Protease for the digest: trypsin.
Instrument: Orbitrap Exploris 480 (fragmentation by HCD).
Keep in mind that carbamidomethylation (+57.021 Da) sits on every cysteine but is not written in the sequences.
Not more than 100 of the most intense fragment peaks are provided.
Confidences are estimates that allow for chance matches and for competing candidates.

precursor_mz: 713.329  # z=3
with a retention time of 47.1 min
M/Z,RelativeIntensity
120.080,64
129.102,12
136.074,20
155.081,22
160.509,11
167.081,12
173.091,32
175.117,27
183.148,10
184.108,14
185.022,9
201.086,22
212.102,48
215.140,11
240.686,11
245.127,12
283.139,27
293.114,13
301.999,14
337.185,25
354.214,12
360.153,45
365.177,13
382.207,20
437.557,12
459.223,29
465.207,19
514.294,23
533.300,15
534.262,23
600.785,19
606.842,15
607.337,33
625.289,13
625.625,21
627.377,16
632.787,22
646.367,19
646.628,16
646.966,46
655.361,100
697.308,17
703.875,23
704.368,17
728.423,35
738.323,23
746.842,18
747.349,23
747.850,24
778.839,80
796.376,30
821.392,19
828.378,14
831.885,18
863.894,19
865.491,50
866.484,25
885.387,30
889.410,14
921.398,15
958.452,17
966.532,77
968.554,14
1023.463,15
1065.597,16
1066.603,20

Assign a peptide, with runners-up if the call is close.
  EAPNAVYELEHFGM(+15.99)PFDR, near certain

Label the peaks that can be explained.
y12^2+ at 778.84, imm(F) at 120.08, int(PFD) at 360.15, a2 at 173.09, y13-CH4SO^2+ at 796.38, y7 at 885.39, y1 at 175.12, int(APN) at 283.14, y12-CH4SO^2+ 2nd isotope at 747.85, y6 at 738.32, y4 at 534.26, y12-CH4SO^2+ isotope at 747.35, y10^2+ at 632.79, b2 at 201.09, imm(Y) at 136.07, int(PNAV) at 382.21, y14^2+ at 863.89, b5-H2O at 465.21, y10-CH4SO^2+ at 600.79, y7-CH4SO at 821.39, y12-CH4SO^2+ at 746.84, y11^2+ at 697.31, y8-CH4SO at 958.45, y16^3+ at 646.63, y13^2+ at 828.38